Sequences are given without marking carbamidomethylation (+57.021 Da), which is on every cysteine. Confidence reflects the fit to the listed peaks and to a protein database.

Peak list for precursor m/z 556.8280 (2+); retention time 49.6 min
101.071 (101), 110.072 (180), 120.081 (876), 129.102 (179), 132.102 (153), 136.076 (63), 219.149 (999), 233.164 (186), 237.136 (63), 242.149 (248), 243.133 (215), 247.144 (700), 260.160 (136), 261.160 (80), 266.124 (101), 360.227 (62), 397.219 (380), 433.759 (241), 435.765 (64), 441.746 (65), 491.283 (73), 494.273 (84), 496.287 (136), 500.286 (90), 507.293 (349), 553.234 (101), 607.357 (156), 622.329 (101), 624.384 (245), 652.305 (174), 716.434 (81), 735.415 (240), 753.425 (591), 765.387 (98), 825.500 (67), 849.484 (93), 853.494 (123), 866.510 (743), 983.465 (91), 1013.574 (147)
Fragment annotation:
132.10 y1+
260.16 y2+
397.22 y3+
496.29 y4+
624.38 y5+
753.43 y6+
866.51 y7+
433.76 y7++
1013.57 y8+
507.29 y8++
247.14 b2+
360.23 b3+
716.43 b6+
853.49 b7+
491.28 b8++
242.15 y2-H2O+
243.13 y2-NH3+
607.36 y5-NH3+
735.42 y6-H2O+
849.48 y7-NH3+
219.15 a2+
825.50 a7+
233.16 internal FI-CO
237.14 internal VH
261.16 internal FI
266.12 internal HQ
494.27 internal EKVH
101.07 Q immonium
110.07 H immonium
120.08 F immonium
Shortlist:
1. VFIEKVHQL: 90%
Modifications: none
Formula: C53H85N13O13
Error: +2.2 ppm
Measured neutral mass: 1111.641 Da
Order not fixed by the main ion series: none

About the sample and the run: The sample analysed here came from Homo sapiens. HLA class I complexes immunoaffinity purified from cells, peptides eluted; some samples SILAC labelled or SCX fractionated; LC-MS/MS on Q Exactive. Conditions of this sample: strain: HCC1937; material: cells; extract: HLA class I bound peptides (immunoprecipitation); method: Q Exactive. Acquired with HCD fragmentation.